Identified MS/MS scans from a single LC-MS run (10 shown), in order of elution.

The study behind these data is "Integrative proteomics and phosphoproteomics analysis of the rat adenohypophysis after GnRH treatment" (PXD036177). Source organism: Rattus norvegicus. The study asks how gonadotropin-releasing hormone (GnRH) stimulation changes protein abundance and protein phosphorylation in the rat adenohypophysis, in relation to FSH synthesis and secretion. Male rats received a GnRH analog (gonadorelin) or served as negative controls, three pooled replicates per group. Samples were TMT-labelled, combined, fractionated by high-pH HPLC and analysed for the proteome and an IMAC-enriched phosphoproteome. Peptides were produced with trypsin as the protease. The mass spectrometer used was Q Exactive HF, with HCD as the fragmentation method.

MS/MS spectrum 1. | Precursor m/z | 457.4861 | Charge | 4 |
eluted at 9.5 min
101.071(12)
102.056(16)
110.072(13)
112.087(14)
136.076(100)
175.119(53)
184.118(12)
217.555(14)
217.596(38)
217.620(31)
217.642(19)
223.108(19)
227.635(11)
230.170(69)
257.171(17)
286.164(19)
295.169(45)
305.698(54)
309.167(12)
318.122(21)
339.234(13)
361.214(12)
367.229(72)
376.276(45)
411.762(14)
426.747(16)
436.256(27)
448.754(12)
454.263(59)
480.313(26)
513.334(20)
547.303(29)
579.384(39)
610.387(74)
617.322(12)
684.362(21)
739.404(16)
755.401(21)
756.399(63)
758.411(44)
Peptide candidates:
* [TMT6plex]-HSYENDGGQPHK[TMT6plex] (0.99)
Bond coverage: 7 of 11
Observed mass: 1825.915 Da
Order not shown by the fragments: E4-D6, G7-Q9
Interpreted peaks: 136.076 immonium Y, 610.387 y3, 367.229 b1, 230.170 tag ion, 454.263 b2, 305.698 y3^2, 376.276 y1, 513.334 y2, 257.171 y2^2, 426.747 y6^2, 102.056 immonium E, 339.234 a1, 110.072 immonium H, 101.071 immonium Q, 361.214 y4-NH3^2, 617.322 b3, 184.118 b1^2, 309.167 b3^2, 227.635 b2^2

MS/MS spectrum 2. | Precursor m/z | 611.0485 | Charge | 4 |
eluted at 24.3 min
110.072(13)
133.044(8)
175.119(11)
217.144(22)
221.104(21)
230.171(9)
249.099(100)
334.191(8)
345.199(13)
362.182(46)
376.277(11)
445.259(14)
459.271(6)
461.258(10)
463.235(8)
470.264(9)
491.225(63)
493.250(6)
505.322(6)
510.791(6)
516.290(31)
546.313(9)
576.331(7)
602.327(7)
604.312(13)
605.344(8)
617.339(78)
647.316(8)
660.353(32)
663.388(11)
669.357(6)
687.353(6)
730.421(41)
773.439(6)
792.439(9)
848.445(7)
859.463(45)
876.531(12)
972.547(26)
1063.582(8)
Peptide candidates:
* [TMT6plex]-SQTNLTNC[Carbamidomethyl]PFHDQPHLM[Oxidation]R (0.90)
Bond coverage: 7 of 17
Observed mass: 2440.165 Da
Order not shown by the fragments: S1-Q2, T6-C8, P9-Q13, P14-M17
Interpreted peaks: 660.353 b4, 445.259 b2, 110.072 immonium H, 175.119 y1, 546.313 b3, 230.171 tag ion, 647.316 y10^2, 133.044 immonium C(cam), 848.445 y7-CH4SO, 669.357 y5, 773.439 b5

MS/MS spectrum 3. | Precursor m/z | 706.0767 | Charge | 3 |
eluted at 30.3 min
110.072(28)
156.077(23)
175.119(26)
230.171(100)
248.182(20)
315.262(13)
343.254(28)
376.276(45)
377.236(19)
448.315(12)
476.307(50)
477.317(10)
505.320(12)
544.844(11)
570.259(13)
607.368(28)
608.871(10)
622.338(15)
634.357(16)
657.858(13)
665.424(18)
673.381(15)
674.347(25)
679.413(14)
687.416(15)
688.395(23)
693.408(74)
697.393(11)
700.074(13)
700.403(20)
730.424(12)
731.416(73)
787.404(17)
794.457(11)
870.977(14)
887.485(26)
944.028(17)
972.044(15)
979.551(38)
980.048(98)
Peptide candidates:
* [TMT6plex]-IGEEEIQK[TMT6plex]PEEK[TMT6plex] (0.99)
Bond coverage: 9 of 11
Observed mass: 2115.208 Da
Order not shown by the fragments: G2-E3
Interpreted peaks: 230.171 tag ion, 693.408 b8^2, 731.416 y4, 376.276 y1, 343.254 b1, 887.485 y11^2, 700.403 p-NH3^3, 787.404 b5, 634.357 y3, 870.977 b11^2, 700.074 p-H2O^3, 315.262 a1, 505.320 y2, 794.457 y9^2, 544.844 y5^2, 608.871 y6^2

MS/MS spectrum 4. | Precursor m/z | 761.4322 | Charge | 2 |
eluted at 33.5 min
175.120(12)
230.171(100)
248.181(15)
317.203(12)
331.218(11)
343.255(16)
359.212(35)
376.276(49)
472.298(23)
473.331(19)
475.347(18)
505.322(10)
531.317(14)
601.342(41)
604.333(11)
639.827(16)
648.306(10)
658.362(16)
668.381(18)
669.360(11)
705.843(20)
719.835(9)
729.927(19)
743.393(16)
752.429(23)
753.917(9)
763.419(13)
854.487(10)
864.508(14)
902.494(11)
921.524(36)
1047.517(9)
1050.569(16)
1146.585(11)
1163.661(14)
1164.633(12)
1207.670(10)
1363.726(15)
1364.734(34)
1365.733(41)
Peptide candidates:
* [TMT6plex]-ELEGPVYEK[TMT6plex] (0.99)
Bond coverage: 7 of 8
Observed mass: 1520.850 Da
Order not shown by the fragments: P5-V6
Interpreted peaks: 230.171 tag ion, 376.276 y1, 601.342 b3, 921.524 y6, 359.212 b1, 752.429 p-H2O^2, 472.298 b2, 668.381 y3, 658.362 b4, 1050.569 y7, 864.508 y5, 1163.661 y8, 1146.585 b8, 331.218 a1, 505.322 y2, 854.487 b6

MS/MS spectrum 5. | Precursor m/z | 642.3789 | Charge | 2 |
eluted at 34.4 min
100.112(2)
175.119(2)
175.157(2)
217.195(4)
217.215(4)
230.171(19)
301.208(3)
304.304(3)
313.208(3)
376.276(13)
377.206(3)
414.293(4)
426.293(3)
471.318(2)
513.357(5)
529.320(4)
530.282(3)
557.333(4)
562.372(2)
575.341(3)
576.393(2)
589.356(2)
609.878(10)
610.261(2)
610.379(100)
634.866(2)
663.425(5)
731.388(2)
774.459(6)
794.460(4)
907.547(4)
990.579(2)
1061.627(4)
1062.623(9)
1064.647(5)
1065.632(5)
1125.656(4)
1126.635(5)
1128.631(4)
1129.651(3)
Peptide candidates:
* [TMT6plex]-M[Oxidation]LMSSIK[TMT6plex] (0.90)
Bond coverage: 5 of 6
Observed mass: 1282.743 Da
Order not shown by the fragments: S5-I6
Interpreted peaks: 610.379 p-CH4SO^2, 230.171 tag ion, 376.276 y1, 663.425 y4, 907.547 y6, 794.460 y5, 557.333 b3-CH4SO, 377.206 b1, 426.293 b2-CH4SO, 576.393 y3

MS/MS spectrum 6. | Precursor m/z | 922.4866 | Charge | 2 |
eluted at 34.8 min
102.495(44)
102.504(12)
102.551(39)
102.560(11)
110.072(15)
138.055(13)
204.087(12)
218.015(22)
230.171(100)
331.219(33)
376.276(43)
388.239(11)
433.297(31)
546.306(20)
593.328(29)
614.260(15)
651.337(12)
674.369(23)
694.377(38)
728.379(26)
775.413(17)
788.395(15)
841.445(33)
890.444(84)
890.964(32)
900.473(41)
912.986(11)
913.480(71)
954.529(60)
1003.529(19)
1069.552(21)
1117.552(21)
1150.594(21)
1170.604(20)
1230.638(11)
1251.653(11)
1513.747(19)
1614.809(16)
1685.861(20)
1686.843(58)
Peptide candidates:
* [TMT6plex]-TGGTQTDLFTC[Carbamidomethyl]GK[TMT6plex] (0.99)
Bond coverage: 11 of 12
Observed mass: 1842.959 Da
Order not shown by the fragments: G3-T4
Interpreted peaks: 230.171 tag ion, 890.444 b7, 913.480 p-H2O^2, 954.529 y6, 376.276 y1, 694.377 y4, 841.445 y5, 331.219 b1, 433.297 y2, 593.328 y3, 674.369 b5, 1069.552 y7, 1150.594 b9, 1170.604 y8, 546.306 b4, 1003.529 b8, 1513.747 y12, 775.413 b6, 388.239 b2, 1251.653 b10

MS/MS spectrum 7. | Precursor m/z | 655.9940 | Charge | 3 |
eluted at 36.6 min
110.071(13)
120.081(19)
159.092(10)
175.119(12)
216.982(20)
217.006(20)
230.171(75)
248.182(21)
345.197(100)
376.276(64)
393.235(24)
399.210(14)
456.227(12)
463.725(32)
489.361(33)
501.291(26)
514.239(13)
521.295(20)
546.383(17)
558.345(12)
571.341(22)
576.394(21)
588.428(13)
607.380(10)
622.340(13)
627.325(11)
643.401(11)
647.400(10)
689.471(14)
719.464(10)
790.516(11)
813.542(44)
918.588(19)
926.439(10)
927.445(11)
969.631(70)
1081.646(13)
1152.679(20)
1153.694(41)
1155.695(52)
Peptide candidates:
* [TMT6plex]-LHTDDDLNWLDHSR (0.90)
Bond coverage: 6 of 13
Observed mass: 1964.960 Da
Order not shown by the fragments: L1-D6, N8-W9, H12-S13
Interpreted peaks: 230.171 tag ion, 463.725 b6^2, 399.210 y3, 514.239 y4, 110.071 immonium H, 175.119 y1, 927.445 y7, 627.325 y5, 159.092 immonium W, 926.439 b6

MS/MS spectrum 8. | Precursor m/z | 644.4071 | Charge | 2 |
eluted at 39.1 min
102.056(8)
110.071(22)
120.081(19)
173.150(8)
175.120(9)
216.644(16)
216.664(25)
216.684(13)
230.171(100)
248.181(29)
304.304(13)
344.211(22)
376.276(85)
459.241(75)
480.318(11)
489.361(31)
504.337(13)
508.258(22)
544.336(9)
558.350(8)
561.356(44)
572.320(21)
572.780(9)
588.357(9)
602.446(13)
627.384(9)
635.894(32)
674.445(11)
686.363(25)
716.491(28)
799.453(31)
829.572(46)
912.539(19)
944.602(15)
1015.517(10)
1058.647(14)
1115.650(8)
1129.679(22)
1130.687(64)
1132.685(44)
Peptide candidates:
* [TMT6plex]-NDINLLK[TMT6plex] (0.99)
Bond coverage: 6 of 6
Observed mass: 1286.800 Da
Order not shown by the fragments: none
Interpreted peaks: 230.171 tag ion, 376.276 y1, 459.241 b2, 829.572 y5, 635.894 p-NH3^2, 799.453 b5, 489.361 y2, 716.491 y4, 686.363 b4, 344.211 b1, 572.320 b3, 912.539 b6, 944.602 y6, 602.446 y3, 544.336 a3

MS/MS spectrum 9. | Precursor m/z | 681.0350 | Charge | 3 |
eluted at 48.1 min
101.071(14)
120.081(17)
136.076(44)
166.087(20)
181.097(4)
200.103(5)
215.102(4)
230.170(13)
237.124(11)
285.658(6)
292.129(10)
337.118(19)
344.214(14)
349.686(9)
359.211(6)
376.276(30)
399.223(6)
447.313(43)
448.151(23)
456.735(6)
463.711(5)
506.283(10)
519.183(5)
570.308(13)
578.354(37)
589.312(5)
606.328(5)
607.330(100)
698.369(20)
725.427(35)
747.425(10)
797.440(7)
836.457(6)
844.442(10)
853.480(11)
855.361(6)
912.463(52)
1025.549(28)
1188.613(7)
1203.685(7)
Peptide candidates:
* [TMT6plex]-NPEQVDLYQFMAK[TMT6plex] (0.99)
Bond coverage: 11 of 12
Observed mass: 2040.083 Da
Order not shown by the fragments: P2-E3
Interpreted peaks: 912.463 b6, 136.076 immonium Y, 447.313 y2, 578.354 y3, 725.427 y4, 376.276 y1, 1025.549 b7, 698.369 b4, 120.081 immonium F, 101.071 immonium Q, 344.214 b1, 230.170 tag ion, 570.308 b3, 853.480 y5, 292.129 YQ internal, 1188.613 b8, 797.440 b5, 836.457 y5-NH3, 215.102 VD internal

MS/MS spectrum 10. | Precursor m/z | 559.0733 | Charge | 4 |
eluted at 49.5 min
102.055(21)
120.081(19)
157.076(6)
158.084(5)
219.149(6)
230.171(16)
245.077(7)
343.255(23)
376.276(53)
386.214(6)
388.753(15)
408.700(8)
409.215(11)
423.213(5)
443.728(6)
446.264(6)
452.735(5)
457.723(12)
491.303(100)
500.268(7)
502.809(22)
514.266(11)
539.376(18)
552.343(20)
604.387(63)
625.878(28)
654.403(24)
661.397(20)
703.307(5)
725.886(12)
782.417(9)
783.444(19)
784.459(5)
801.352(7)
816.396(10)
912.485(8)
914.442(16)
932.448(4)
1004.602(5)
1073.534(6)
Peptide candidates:
* [TMT6plex]-LPVDEEAFVIDFK[TMT6plex]PR (0.99)
Bond coverage: 10 of 14
Observed mass: 2232.264 Da
Order not shown by the fragments: P2-V3, F12-R15
Interpreted peaks: 625.878 y8^2, 654.403 b4, 343.255 b1, 502.809 y6^2, 102.055 immonium E, 552.343 y7^2, 661.397 y9^2, 783.444 b5, 120.081 immonium F, 539.376 b3, 230.171 tag ion, 388.753 y4^2, 912.485 b6, 446.264 y5^2, 1004.602 y6